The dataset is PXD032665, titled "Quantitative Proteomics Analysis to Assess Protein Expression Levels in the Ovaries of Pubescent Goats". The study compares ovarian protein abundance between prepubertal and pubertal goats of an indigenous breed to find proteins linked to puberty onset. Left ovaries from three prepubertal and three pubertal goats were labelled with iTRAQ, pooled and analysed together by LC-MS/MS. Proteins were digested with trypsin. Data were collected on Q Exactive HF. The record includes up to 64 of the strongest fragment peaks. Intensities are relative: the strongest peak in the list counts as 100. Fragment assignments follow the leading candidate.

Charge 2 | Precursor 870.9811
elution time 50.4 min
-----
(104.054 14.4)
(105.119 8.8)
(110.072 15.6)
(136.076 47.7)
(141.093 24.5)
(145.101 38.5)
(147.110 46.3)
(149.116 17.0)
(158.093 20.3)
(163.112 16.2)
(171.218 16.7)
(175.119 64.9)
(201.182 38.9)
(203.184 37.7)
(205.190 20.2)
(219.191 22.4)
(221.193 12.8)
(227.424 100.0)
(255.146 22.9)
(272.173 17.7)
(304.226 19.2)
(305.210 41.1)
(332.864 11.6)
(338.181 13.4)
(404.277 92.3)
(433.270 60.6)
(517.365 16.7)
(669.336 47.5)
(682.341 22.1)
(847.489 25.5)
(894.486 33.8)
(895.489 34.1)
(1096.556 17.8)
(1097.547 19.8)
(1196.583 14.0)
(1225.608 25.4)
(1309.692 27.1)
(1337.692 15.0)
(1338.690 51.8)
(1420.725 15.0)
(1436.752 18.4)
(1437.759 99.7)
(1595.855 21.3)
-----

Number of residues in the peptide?
12 amino acid residues.

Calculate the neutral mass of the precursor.
It is 1739.948 Da, since (m/z − 1.00728) × 2 gives that value.

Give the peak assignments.
104.054 = immonium M; 136.076 = immonium Y; 158.093 = y1-NH3; 175.119 = y1; 338.181 = y2; 404.277 = b1; 517.365 = b2; 669.336 = y11^2+; 682.341 = y5; 847.489 = b5; 894.486 = y7; 895.489 = y7 iso1; 1096.556 = y9; 1337.692 = y11

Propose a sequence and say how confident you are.
(itraq8)-VLQSDLVMNVYR
P(correct): 99%
Alternative assignments: none

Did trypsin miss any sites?
No.

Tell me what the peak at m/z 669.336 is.
m/z 669.336: y11^2+, the last 11 residues (LQSDLVMNVYR), charge 2+.

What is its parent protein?
Fatty acid synthase (A0A8C2RSK8), residues 1776 to 1787; number of other genes with the same peptide: 3.